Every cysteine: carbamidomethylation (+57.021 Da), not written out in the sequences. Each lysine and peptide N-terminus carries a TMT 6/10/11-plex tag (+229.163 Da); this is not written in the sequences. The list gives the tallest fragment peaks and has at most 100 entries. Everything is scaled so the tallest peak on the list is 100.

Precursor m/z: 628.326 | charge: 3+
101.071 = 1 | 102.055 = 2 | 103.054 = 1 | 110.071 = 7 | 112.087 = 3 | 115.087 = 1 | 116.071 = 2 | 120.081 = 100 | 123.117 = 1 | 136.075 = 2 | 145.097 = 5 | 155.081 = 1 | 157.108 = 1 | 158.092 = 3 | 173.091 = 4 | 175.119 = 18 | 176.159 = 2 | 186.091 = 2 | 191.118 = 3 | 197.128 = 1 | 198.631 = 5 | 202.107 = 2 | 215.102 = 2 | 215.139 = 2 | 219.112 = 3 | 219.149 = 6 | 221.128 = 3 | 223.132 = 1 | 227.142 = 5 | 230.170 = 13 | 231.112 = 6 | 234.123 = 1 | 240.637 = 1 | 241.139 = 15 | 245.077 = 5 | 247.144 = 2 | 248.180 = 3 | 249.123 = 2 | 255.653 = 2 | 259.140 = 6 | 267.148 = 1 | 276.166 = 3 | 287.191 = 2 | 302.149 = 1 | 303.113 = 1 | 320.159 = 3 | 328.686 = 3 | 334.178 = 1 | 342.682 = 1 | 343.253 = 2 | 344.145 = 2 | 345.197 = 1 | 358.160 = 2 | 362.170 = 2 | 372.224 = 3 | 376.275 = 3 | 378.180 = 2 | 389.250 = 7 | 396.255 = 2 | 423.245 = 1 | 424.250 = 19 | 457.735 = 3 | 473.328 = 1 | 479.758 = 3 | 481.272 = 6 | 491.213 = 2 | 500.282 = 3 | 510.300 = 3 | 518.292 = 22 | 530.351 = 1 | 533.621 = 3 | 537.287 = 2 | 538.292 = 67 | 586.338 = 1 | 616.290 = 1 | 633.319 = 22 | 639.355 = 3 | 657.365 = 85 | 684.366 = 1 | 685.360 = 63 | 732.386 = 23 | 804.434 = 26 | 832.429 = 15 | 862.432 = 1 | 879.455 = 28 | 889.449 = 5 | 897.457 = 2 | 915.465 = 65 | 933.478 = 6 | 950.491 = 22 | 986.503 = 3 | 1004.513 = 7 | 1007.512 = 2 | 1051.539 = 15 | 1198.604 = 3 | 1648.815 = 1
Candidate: GHGGFFTAFVDELTR [very strong, 99%]
PTMs: only the fixed ones
Elemental formula: C84[13C]4H128N21[15N]O24
Calculated mass: 1881.9576 Da
Matched intensity: 91%
Cleavages seen: 14 of 14
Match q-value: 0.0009
Protein's organism: Nematostella vectensis
Fragment assignments: Imm-E (102.055); Imm-H (110.071); Imm-R-NH3 (112.087); Imm-F (120.081); internal TA-CO (145.097); internal TA-H2O (155.081); y1-H2O (157.108); y1-NH3 (158.092); internal TA (173.091); y1 (175.119); internal AF-CO (191.118); internal LT-H2O (197.128); internal VD (215.102); internal LT (215.139); internal AF (219.112); internal FV-CO (219.149); internal FT-CO (221.128); cleaved tag (230.170); internal FT-H2O (231.112); b3 2+ (241.139); internal DE (245.077); internal FV (247.144); internal FT (249.123); y2-NH3 (259.140); y2 (276.166); b1 (287.191); internal FTA-H2O (302.149); internal FTA (320.159); b5-H2O 2+ (334.178); internal VDE (344.145); internal DEL (358.160); internal FVD (362.170); y3-NH3 (372.224); y3 (389.250); a2 (396.255); b2 (424.250); b3 (481.272); internal FVDE (491.213); y4-H2O (500.282); a4 (510.300); y4 (518.292); b4 (538.292); y5-NH3 (616.290); y5 (633.319); a5 (657.365); b5 (685.360); y6 (732.386); a6 (804.434); b6 (832.429); y7-NH3 (862.432); y7 (879.455); b7-H2O (915.465); b7 (933.478); y8 (950.491); b8-H2O (986.503); b8 (1004.513); y9 (1051.539); y10 (1198.604)

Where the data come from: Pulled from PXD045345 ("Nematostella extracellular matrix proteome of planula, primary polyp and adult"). Sample species: Nematostella vectensis. Digestion of the proteins employed trypsin. The instrument used was Q Exactive.